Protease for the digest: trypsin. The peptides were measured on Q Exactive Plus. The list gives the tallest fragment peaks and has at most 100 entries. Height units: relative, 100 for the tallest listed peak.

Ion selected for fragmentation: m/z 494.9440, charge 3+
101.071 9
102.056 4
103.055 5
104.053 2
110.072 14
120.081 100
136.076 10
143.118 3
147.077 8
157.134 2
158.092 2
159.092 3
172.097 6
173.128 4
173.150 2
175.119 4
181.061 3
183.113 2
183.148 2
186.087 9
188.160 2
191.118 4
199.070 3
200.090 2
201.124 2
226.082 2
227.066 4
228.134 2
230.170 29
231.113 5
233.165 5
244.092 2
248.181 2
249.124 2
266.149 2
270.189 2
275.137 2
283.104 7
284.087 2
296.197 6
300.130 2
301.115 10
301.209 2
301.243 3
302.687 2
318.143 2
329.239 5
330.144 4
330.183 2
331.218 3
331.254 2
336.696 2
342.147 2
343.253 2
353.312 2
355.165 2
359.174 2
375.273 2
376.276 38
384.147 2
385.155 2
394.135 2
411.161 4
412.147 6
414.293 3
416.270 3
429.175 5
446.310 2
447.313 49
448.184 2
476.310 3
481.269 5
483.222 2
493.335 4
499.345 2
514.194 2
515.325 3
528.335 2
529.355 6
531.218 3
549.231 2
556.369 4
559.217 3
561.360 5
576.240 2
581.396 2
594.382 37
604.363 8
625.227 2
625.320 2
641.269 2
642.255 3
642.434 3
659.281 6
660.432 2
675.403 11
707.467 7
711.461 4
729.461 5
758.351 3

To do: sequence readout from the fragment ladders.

The 3+ precursor at m/z 494.9440 corresponds to a neutral mass of 1481.810 Da.

y series (read from the C-terminus; start 19.018, water plus a proton):
y1 376.276: +357.258 = K(+229.16)
y2 447.313: +71.037 = A
y3 594.382: +147.069 = F
y4 707.467: +113.085 = L/I
MH+ - last y ion: 775.35 = a gap that this step does not resolve

Reading the b ions from the N-terminus, with a proton (1.007) as the start:
b2 244.092: +243.085 = a gap (could be D + Q, or E + N, or G + W, in either order)
b3 301.115: +57.023 = G
b4 429.175: +128.060 = Q
b5 576.240: +147.065 = F

b 576.240 plus y 707.467 differs from the neutral mass plus two protons by 200.12 = a gap (could be L/I + S, or T + V, in either order)

These singly charged ions give only part of the sequence: {243.085}GQF{200.12}LFAK[TMT6plex]. Leu and Ile weigh the same, so both are written L.

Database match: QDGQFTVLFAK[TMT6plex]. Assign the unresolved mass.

243.085 = QD (calculated 243.086)
200.12 = TV (calculated 200.116)
Total: 1481.808 Da calculated, 1481.810 Da from the precursor.

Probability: 99%
Peak identities: a1 (101.071) | F immonium (120.081) | int. GQ-CO (158.092) | int. TV-CO (173.128) | int. TV-H2O (183.113) | int. GQ (186.087) | int. TV (201.124) | b2-H2O (226.082) | b2-NH3 (227.066) | tag ion (230.170) | int. FT-H2O (231.113) | b2 (244.092) | int. FT (249.124) | b3-H2O (283.104) | b3-NH3 (284.087) | b3 (301.115) | y1 (376.276) | b4-H2O (411.161) | b4-NH3 (412.147) | b4 (429.175) | y2 (447.313) | int. DGQF (448.184) | b5-NH3 (559.217) | b5 (576.240) | y3 (594.382) | b6-H2O (659.281) | y4 (707.467) | b7-H2O (758.351)